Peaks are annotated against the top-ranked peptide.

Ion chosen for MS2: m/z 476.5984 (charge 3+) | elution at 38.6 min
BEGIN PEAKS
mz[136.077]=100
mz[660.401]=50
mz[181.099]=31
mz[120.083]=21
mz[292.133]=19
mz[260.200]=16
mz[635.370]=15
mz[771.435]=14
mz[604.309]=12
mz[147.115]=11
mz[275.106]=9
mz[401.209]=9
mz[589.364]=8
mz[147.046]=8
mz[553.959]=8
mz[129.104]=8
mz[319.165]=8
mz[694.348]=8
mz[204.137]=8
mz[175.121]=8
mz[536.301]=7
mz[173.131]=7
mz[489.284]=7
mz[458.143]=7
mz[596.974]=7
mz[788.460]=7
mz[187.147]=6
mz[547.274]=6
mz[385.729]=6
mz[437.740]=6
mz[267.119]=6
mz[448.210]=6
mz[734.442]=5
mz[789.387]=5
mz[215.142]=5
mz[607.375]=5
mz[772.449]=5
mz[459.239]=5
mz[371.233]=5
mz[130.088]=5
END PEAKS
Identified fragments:
ion	m/z
y1	147.12
y2	204.14
y3	319.17
y4	448.21
y5	547.27
y6	694.35
b5	536.30
b6	635.37
b7	734.44
y1-H2O	129.10
y1-NH3	130.09
y8-H2O^2+	437.74
a6	607.38
imm(F)	120.08
Possible identities:
  NPRPAVVFVEN[Deamidated]GK, near certain, 99%
Formula: C64H102N18O19
Precursor error: +11.5 ppm
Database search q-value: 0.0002
Order not shown by the fragments: N1-A5

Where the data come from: Recorded for this sample: material: bacterial cells; medium: meat simulation medium; time: exponential growth phase. Proteins were cut into peptides with trypsin. The instrument was Q Exactive HF-X, and the fragmentation method was HCD.